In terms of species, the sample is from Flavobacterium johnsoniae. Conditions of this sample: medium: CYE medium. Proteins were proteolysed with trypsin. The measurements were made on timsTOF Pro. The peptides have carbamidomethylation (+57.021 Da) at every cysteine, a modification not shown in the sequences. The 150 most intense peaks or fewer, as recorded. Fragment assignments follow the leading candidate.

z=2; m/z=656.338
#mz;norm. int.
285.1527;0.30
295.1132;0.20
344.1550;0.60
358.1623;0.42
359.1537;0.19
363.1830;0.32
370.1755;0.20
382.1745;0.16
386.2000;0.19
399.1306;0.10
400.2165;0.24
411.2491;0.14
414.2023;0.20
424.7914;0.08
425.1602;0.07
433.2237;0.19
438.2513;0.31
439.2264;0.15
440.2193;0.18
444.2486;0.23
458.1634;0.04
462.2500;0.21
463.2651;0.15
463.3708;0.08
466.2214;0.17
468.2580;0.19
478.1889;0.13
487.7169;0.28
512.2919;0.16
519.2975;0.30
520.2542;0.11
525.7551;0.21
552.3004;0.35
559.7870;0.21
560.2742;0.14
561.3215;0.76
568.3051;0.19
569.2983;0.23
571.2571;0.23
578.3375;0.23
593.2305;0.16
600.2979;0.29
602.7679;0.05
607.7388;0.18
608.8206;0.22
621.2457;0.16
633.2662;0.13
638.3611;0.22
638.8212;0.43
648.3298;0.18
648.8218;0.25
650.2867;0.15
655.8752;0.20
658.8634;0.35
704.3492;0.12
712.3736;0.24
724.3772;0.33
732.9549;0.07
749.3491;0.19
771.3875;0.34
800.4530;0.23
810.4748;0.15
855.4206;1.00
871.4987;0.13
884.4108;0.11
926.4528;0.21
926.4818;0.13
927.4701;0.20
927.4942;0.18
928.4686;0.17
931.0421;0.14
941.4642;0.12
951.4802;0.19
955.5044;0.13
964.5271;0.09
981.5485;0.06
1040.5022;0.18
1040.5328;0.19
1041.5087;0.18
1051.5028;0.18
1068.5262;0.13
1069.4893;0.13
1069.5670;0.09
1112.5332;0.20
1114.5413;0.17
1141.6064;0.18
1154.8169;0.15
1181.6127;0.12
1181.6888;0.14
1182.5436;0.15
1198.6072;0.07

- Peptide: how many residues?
  A total of 12 residues.

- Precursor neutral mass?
  Taking the proton mass 1.00728 off the m/z and then multiplying by 2 gives 1310.661 Da.

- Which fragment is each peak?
  344.1550 (int(SANA)) | 363.1830 (y3) | 386.2000 (b4) | 439.2264 (b5-18) | 444.2486 (y4-18) | 462.2500 (y4) | 561.3215 (y5) | 571.2571 (b6-17) | 724.3772 (y6) | 855.4206 (y7) | 926.4528 (y8) | 1040.5022 (y9) | 1041.5087 (y9 M+1)

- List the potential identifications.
  1) ISANAMYVVTDK [almost certain]

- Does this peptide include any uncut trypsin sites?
  Zero missed sites.

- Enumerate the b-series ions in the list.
  b4.

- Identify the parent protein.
  beta-lactamase (blaJOHN-1, Q8RMB8), residues 49 to 60 (other genes whose proteins hold it: 1).